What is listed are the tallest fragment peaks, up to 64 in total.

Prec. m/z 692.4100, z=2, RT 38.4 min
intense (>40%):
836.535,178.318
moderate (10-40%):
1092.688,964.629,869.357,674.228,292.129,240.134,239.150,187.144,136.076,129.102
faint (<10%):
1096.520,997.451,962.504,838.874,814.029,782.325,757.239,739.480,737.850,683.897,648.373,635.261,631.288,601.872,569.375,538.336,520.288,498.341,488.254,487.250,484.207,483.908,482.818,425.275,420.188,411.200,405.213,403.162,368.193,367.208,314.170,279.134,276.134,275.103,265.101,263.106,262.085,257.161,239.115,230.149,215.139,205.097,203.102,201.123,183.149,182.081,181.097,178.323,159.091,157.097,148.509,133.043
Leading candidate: YQQKPGLAPRLL (99%)
Mods: none
Formula: C64H106N18O16
Share of listed intensity explained: 38%
Cleavages seen: 6 of 11
Protein: Immunoglobulin kappa variable 3D-20 (IGKV3D-20, A0A0C4DH25)
Protein positions: 57-68
Labelled peaks:
m/z 136.076: Imm-Y
m/z 275.103: b2-NH3
m/z 292.129: b2
m/z 403.162: b3-NH3
m/z 420.188: b3
m/z 482.818: y9²⁺
m/z 498.341: y4
m/z 538.336: y10-NH3²⁺
m/z 569.375: y5
m/z 683.897: prec-NH3²⁺
m/z 739.480: y7
m/z 836.535: y8
m/z 964.629: y9
m/z 1092.688: y10

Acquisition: The sample derives from Homo sapiens. Conditions of this sample: method: Orbitrap Fusion Lumos, chymotrypsin digest, EThcD. Peptides were generated by digestion with chymotrypsin. MS2 fragmentation method: HCD.